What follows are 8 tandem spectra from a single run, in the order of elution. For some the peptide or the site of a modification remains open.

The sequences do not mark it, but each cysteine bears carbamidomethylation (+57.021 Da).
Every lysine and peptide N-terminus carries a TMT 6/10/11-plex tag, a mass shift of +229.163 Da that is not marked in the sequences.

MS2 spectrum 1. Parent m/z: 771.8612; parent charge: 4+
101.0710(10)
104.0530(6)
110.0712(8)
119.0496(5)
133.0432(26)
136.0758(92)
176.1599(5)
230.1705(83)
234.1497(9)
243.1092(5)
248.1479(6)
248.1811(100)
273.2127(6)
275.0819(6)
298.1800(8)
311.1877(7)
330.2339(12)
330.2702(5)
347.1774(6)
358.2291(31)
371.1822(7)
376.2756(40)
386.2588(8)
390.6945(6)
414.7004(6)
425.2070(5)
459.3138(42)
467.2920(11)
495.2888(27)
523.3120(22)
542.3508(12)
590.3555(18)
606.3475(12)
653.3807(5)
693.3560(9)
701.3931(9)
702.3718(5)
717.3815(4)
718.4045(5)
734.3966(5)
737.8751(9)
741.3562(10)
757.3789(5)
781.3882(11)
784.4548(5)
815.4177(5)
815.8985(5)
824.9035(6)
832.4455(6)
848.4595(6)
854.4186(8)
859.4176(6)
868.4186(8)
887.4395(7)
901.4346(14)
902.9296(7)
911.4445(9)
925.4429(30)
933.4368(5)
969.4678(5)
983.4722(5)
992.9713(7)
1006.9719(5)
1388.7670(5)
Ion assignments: none made
Peptide: no reliable match
Neutral mass: 3083.416 Da

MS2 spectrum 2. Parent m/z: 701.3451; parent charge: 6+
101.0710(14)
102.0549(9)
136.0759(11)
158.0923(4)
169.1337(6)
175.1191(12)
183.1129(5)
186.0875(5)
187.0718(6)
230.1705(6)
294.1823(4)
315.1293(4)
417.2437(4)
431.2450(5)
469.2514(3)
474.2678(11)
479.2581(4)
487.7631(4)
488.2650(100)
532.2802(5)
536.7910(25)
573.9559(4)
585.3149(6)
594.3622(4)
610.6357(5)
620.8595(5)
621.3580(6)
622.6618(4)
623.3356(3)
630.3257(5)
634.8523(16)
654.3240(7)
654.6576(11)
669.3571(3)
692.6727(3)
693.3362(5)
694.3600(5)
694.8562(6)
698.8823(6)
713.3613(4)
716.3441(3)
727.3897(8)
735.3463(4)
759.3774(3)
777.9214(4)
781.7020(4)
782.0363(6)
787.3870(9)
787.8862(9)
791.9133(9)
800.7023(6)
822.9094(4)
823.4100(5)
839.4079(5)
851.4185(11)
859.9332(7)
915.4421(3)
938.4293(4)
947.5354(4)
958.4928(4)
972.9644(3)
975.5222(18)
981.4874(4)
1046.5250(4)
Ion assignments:
- 175.1191: y(1) +R
- 532.2802: y(8)^2
- 859.9332: y(15)^2
- 654.3240: y(17)^3 +NQ
- 716.3441: y(19)^3 +AD
- 431.2450: b(5)^2
- 975.5222: b(6) +N
- 488.2650: b(6)^2
- 536.7910: b(7)^2 +P
- 585.3149: b(8)^2 +P
- 634.8523: b(9)^2 +V
- 698.8823: b(10)^2 +Q
- 727.3897: b(11)^2 +G
- 791.9133: b(12)^2 +E
- 158.0923: y(1)-17
- 1046.5250: y(8)-17
- 630.3257: y(10)-17^2
- 694.3600: y(11)-17^2
- 787.3870: y(13)-17^2
- 822.9094: y(14)-17^2
- 851.4185: y(15)-17^2
- 915.4421: y(16)-17^2
- 594.3622: b(3)-17
- 958.4928: b(6)-17
- 479.2581: b(6)-18^2
- 186.0875: int(QG)
- 187.0718: int(GE)
- 294.1823: int(PPV)
- 315.1293: int(QGE)
- 101.0710: Q immonium
- 102.0549: E immonium
- 136.0759: Y immonium
- 230.1705: cleaved tag
- 654.6576: y(17)^3 isotope
- 694.8562: y(11)-17^2 isotope
- 787.8862: y(13)-17^2 isotope
- 823.4100: y(14)-17^2 isotope
Peptide: RPQYSNPPVQGEVMENADNQGAGEQGRPVRQNMYR selected as M+1 (likely)
Neutral mass: 4202.027 Da (M+1 peak)

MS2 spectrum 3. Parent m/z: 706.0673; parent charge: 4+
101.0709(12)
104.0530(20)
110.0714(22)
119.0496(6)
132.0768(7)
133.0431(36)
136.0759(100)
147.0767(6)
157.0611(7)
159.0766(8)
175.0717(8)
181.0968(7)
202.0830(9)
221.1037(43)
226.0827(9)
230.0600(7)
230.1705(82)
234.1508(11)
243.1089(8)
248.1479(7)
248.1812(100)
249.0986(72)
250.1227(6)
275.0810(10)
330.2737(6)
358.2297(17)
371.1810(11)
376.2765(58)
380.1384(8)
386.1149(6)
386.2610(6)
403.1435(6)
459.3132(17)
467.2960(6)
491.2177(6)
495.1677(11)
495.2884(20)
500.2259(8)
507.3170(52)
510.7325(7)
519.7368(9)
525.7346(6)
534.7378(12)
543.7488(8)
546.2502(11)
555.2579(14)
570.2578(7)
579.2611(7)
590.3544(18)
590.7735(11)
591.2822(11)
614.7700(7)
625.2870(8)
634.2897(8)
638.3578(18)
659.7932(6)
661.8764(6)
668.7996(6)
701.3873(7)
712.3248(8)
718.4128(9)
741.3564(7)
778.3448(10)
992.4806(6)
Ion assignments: none made
Peptide: no reliable match
Neutral mass: 2820.240 Da

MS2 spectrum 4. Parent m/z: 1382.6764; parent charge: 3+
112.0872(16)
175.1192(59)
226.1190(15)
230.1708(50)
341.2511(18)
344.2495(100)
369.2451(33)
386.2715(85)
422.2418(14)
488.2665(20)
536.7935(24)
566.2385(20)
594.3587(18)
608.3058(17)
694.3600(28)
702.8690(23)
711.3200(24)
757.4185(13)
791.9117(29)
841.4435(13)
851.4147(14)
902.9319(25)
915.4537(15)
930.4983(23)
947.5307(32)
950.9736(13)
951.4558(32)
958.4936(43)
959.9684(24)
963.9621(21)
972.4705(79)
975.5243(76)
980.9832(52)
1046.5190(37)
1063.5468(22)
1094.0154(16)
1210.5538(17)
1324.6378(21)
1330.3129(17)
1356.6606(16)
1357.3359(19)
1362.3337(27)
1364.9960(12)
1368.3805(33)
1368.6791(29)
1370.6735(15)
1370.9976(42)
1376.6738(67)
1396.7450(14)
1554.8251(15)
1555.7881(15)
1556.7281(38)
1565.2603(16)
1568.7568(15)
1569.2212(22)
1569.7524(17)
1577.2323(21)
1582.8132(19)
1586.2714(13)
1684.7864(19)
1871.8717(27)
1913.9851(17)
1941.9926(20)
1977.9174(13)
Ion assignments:
- 175.1192: y(1) +R
- 711.3200: y(5)
- 1063.5468: y(8) +PVR
- 702.8690: y(11)^2 +QGR
- 980.9832: y(17)^2
- 386.2715: b(1) +R
- 975.5243: b(6)
- 488.2665: b(6)^2
- 536.7935: b(7)^2 +P
- 1396.7450: b(10) +PVQ
- 1582.8132: b(12) +GE
- 791.9117: b(12)^2
- 841.4435: b(13)^2 +V
- 1941.9926: b(15) +ME
- 566.2385: y(4)-17
- 1046.5190: y(8)-17
- 694.3600: y(11)-17^2
- 851.4147: y(15)-17^2
- 915.4537: y(16)-17^2
- 972.4705: y(17)-17^2
- 1094.0154: y(20)-17^2
- 1577.2323: y(29)-17^2
- 1871.8717: y(34)-17^2
- 594.3587: b(3)-17
- 757.4185: b(4)-17
- 422.2418: b(5)-18^2
- 958.4936: b(6)-17
- 947.5307: a(6)
- 1554.8251: a(12)
- 1913.9851: a(15)
- 1376.6738: precursor-17^3
- 226.1190: int(PQ)
- 608.3058: int(PPVQGE)
- 112.0872: R-17 immonium
- 230.1708: cleaved tag
Peptide: RPQYSNPPVQGEVMEGADNQGAGEQGRPVRQNMYR selected as M+1 (very likely)
Elemental formula: C170[13C]4H275N56[15N]O57S2
Share of listed intensity explained: 60%
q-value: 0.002
Neutral mass: 4145.007 Da (M+1 peak)

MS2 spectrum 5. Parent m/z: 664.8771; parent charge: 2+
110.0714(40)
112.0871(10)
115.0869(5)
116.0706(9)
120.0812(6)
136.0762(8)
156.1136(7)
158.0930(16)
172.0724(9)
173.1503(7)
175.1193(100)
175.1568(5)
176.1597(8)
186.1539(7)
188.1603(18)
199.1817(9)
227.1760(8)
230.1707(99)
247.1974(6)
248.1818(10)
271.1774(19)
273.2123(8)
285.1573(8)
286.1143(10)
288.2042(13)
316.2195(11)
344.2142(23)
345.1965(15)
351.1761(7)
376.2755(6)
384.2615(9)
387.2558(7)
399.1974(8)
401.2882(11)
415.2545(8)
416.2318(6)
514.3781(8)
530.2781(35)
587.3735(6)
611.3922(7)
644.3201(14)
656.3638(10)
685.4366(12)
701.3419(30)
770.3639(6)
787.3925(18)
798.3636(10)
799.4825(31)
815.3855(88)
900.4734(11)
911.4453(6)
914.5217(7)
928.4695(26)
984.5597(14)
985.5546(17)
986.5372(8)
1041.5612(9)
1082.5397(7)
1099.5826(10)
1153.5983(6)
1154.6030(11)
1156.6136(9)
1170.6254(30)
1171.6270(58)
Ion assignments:
- 175.1193: y(1) +R
- 288.2042: y(2) +L
- 401.2882: y(3) +L
- 514.3781: y(4) +L
- 685.4366: y(6) +GN
- 799.4825: y(7) +N
- 985.5546: y(9) +AN[+0.9840]
- 344.2142: b(1) +N
- 415.2545: b(2) +A
- 530.2781: b(3) +N[+0.9840]
- 644.3201: b(4) +N
- 701.3419: b(5) +G
- 815.3855: b(6) +N
- 928.4695: b(7) +L
- 1041.5612: b(8) +L
- 158.0930: y(1)-17
- 271.1774: y(2)-17
- 384.2615: y(3)-17
- 611.3922: y(5)-17
- 798.3636: b(6)-17
- 911.4453: b(7)-17
- 316.2195: a(1)
- 387.2558: a(2)
- 787.3925: a(6)
- 900.4734: a(7)
- 656.3638: precursor-17^2
- 172.0724: int(NG)
- 199.1817: int(LL-28)
- 227.1760: int(LL)
- 285.1573: int(GNL)
- 286.1143: int(NGN)
- 399.1974: int(NGNL)
- 112.0871: R-17 immonium
- 230.1707: cleaved tag
Peptide: NAN[+0.9840]NGNLLLR (likely) or N[+0.9840]ANNGNLLLR (long shot)
The doubt is over which residue is modified.
Neutral mass: 1327.740 Da

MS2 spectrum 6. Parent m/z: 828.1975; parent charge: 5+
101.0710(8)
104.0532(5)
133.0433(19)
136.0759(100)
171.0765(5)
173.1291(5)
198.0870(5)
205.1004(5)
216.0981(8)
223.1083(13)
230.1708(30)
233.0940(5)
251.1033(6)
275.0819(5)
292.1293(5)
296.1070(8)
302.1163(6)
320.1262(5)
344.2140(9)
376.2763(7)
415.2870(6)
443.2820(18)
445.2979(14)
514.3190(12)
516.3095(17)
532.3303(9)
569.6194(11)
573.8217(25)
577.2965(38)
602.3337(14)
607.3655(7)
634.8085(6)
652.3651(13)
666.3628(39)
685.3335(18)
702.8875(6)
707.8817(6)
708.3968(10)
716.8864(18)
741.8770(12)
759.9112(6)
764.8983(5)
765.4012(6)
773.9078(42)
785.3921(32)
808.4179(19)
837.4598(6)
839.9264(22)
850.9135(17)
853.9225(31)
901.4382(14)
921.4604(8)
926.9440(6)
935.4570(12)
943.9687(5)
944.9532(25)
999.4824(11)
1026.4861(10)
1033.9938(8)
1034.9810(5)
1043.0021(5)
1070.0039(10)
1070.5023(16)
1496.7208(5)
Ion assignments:
- 376.2763: y(1) +K
- 607.3655: y(4) +GSS
- 837.4598: y(6) +ET
- 577.2965: y(8)^2 +CR
- 634.8085: y(9)^2 +D
- 685.3335: y(10)^2 +T
- 741.8770: y(11)^2 +I
- 785.3921: y(12)^2 +S
- 850.9135: y(13)^2 +M
- 901.4382: y(14)^2 +T
- 944.9532: y(15)^2 +S
- 1026.4861: y(16)^2 +Y
- 1070.0039: y(17)^2 +S
- 344.2140: b(1) +N
- 443.2820: b(2) +V
- 514.3190: b(3) +A
- 516.3095: b(5)^2 +CK
- 573.8217: b(6)^2 +N[+0.9840]
- 602.3337: b(7)^2 +G
- 666.3628: b(8)^2 +Q
- 716.8864: b(9)^2 +T
- 773.9078: b(10)^2 +N
- 853.9225: b(11)^2 +C
- 935.4570: b(12)^2 +Y
- 999.4824: b(13)^2 +Q
- 1043.0021: b(14)^2 +S
- 445.2979: y(2)-18
- 532.3303: y(3)-18
- 707.8817: b(9)-18^2
- 764.8983: b(10)-18^2
- 765.4012: b(10)-17^2
- 926.9440: b(12)-17^2
- 1033.9938: b(14)-18^2
- 415.2870: a(2)
- 198.0870: int(TN-18)
- 205.1004: int(TM-28)
- 216.0981: int(TN)
- 223.1083: int(SY-28)
- 233.0940: int(TM)
- 251.1033: int(SY)
- 275.0819: int(NC)
- 292.1293: int(YQ)
- 302.1163: int(STM-18)
- 320.1262: int(STM)
- 101.0710: Q immonium
- 104.0532: M immonium
- 133.0433: C(cam) immonium
- 136.0759: Y immonium
- 230.1708: cleaved tag
- 1070.5023: y(17)^2 isotope
Peptide: NVACKN[+0.9840]GQTNCYQSYSTMSITDCRETGSSK selected as M+1 (very likely)
Elemental formula: C160[13C]12H278N45[15N]3O61S4
Share of listed intensity explained: 85%
Neutral mass: 4135.951 Da (M+1 peak)

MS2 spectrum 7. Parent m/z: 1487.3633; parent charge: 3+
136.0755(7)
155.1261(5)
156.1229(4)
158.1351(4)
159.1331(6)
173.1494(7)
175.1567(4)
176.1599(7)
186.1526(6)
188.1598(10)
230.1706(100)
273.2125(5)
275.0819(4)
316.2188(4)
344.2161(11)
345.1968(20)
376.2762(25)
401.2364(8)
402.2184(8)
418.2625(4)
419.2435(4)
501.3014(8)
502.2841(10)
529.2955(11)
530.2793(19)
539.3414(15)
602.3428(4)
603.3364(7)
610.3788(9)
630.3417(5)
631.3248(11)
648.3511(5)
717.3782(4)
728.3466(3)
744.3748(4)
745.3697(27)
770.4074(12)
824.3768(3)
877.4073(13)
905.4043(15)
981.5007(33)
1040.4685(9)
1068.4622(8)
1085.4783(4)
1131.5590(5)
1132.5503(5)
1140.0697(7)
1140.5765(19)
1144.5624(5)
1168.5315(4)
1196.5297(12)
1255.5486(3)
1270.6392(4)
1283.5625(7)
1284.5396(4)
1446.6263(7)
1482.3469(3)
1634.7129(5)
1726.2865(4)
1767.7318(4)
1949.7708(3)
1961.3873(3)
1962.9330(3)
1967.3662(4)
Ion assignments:
- 376.2762: y(1) +K
- 539.3414: y(2) +Y
- 610.3788: y(3) +A
- 770.4074: y(4) +C
- 981.5007: y(6) +PN
- 1144.5624: y(7) +Y
- 1140.0697: y(15)^2
- 345.1968: b(1) +N[+0.9840]
- 402.2184: b(2) +G
- 530.2793: b(3) +Q
- 631.3248: b(4) +T
- 745.3697: b(5) +N
- 905.4043: b(6) +C
- 1068.4622: b(7) +Y
- 1196.5297: b(8) +Q
- 1283.5625: b(9) +S
- 1446.6263: b(10) +Y
- 1634.7129: b(12) +ST
- 1961.3873: b(30)^2
- 1131.5590: y(15)-17^2
- 728.3466: b(5)-17
- 502.2841: a(3)
- 717.3782: a(5)
- 877.4073: a(6)
- 1040.4685: a(7)
- 1168.5315: a(8)
- 275.0819: int(NC)
- 136.0755: Y immonium
- 230.1706: cleaved tag
Peptide: N[+0.9840]GQTNCYQSYSTMSITDCRETGSSKYPNCAYK (likely) or NGQTN[+0.9840]CYQSYSTMSITDCRETGSSKYPNCAYK (long shot) or NGQ[+0.9840]TNCYQSYSTMSITDCRETGSSKYPNCAYK (long shot)
The doubt is over which residue is modified.
Neutral mass: 4459.068 Da

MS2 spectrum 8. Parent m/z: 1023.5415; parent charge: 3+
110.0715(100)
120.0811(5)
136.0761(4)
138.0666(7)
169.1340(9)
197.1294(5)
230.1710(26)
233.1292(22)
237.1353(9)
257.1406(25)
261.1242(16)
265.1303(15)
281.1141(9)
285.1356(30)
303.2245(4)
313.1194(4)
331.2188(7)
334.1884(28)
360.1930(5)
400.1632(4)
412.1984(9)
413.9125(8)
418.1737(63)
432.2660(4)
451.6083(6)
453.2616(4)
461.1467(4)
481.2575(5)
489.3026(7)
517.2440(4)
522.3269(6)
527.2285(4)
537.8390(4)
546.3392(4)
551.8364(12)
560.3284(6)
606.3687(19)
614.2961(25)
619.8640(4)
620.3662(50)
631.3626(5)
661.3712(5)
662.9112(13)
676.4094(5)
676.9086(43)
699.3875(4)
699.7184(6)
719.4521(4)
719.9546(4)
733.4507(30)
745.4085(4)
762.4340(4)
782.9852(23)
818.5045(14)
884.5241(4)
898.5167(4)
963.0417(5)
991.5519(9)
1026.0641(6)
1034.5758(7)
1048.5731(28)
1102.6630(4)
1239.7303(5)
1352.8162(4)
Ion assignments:
- 281.1141: y(2) +FD
- 418.1737: y(3) +H
- 517.2440: y(4) +V
- 614.2961: y(5) +P
- 331.2188: b(1) +T
- 432.2660: b(2) +T
- 560.3284: b(3) +Q
- 631.3626: b(4) +A
- 745.4085: b(5) +N
- 1102.6630: b(6) +K
- 551.8364: b(6)^2
- 1239.7303: b(7) +H
- 620.3662: b(7)^2
- 1352.8162: b(8) +I
- 676.9086: b(8)^2
- 733.4507: b(9)^2 +I
- 782.9852: b(10)^2 +V
- 818.5045: b(11)^2 +A
- 898.5167: b(12)^2 +C
- 963.0417: b(13)^2 +E
- 991.5519: b(14)^2 +G
- 1048.5731: b(15)^2 +N
- 400.1632: y(3)-18
- 303.2245: a(1)
- 169.1340: int(VP-28)
- 197.1294: int(VP)
- 233.1292: int(PY-28)
- 237.1353: int(VH)
- 257.1406: int(HF-28)
- 261.1242: int(PY)
- 285.1356: int(HF)
- 334.1884: int(PVH)
- 360.1930: int(PYV)
- 461.1467: int(CEGN)
- 481.2575: int(PVHF)
- 110.0715: H immonium
- 120.0811: F immonium
- 136.0761: Y immonium
- 230.1710: cleaved tag
Peptide: TTQANKHIIVACEGNPYVPVHFD (near certain)
Elemental formula: C132[13C]8H216N34[15N]2O39S
Share of listed intensity explained: 80%
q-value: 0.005
Neutral mass: 3067.603 Da

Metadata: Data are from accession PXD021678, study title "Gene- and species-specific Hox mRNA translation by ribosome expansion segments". The material is from Mus musculus. Recorded for this sample: strain: C3H/10T1/2; material: cell lysate; extract: 4xS1m aptamer RNA pulldown, RNase A eluate. Proteolytic enzyme: trypsin. The instrument was LTQ Orbitrap Elite, and the fragmentation method was HCD.